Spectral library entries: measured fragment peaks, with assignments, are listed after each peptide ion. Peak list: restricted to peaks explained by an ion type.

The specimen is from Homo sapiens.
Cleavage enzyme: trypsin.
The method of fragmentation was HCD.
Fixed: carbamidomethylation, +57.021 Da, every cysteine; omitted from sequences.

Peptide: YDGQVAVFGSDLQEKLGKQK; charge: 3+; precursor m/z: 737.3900
101.071=30 Q immonium | 102.055=12 E immonium | 120.081=54 F immonium | 129.102=100 y1-H2O | 130.087=15 y1-NH3
136.076=75 Y immonium | 147.113=20 y1 | 251.102=13 a2 | 257.160=7 y2-H2O | 258.145=13 y2-NH3
275.171=6 y2 | 279.097=28 b2 | 285.155=7 int GQV | 301.114=11 int DGQ | 407.155=7 int FGSD
460.286=9 y4 | 464.176=8 b4 | 573.369=6 y5 | 665.867=9 y12²⁺ | 666.365=11 y12²⁺ isotope
701.464=7 y6 | 824.451=8 y15²⁺
Confidence: very high

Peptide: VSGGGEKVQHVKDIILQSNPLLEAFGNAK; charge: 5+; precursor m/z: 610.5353
101.072=29 Q immonium | 102.055=22 E immonium | 110.072=26 H immonium | 120.081=100 F immonium | 129.103=89 y1-H2O
130.086=17 y1-NH3 | 147.113=24 y1 | 159.113=29 a2 | 187.108=29 b2 | 201.124=19 y2-NH3
202.082=17 int SGG | 218.151=24 y2 | 244.130=15 b3 | 315.168=14 y3-NH3 | 319.139=11 int FGN
330.141=12 int QSN | 332.193=15 y3 | 372.189=14 y4-NH3 | 389.215=52 y4 | 536.283=50 y5
607.319=64 y6 | 717.887=17 b14²⁺ | 736.362=70 y7 | 774.426=34 b15²⁺ | 830.971=27 b16²⁺
849.446=69 y8 | 979.487=11 b10 | 995.541=24 b19²⁺
Confidence: very high

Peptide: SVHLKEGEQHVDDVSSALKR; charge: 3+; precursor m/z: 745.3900
101.072=8 Q immonium | 102.056=5 E immonium | 110.072=100 H immonium | 159.113=16 a2 | 175.119=33 y1
209.140=5 int VH-CO | 223.156=17 int HL-CO | 237.135=4 int VH | 251.150=22 int HL | 303.214=4 y2
306.156=23 b3-H2O | 324.167=51 b3 | 437.251=10 b4 | 573.288=9 b10²⁺ | 574.364=5 y5
613.830=7 y11²⁺ | 661.398=17 y6 | 669.342=4 y12-NH3²⁺ | 683.357=10 y18³⁺ | 737.844=4 b13²⁺
760.468=21 y7 | 835.411=7 y15²⁺ | 875.495=18 y8 | 890.945=6 y16-NH3²⁺ | 899.461=19 y16²⁺
956.001=13 y17²⁺ | 973.491=4 y9-NH3 | 990.521=48 y9 | 1008.508=4 b9 | 1089.596=23 y10
1226.659=8 y11
Confidence: very high

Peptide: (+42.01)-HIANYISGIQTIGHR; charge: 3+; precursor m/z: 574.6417
110.072=42 H immonium | 136.076=44 Y immonium | 152.082=41 a1 | 175.120=55 y1 | 180.077=76 b1
185.129=5 int IA | 186.089=6 int AN | 187.145=5 int TI-CO | 195.088=5 int GH | 201.124=10 int IS
215.141=5 int TI | 293.163=39 b2 | 299.171=6 int IAN | 347.196=6 y6-H2O²⁺ | 347.689=8 y6-NH3²⁺
349.153=6 int ANY | 364.199=20 b3 | 369.200=30 y3 | 462.234=8 int IANY | 478.242=59 b4
482.292=31 y4 | 566.301=6 y5-NH3 | 583.334=55 y5 | 613.307=8 a5 | 641.307=100 b5
693.381=10 y6-H2O | 694.363=22 y6-NH3 | 711.394=56 y6 | 754.395=8 b6 | 824.476=7 y7
880.421=20 b8-H2O | 898.437=11 b8 | 968.527=78 y9
Confidence: very high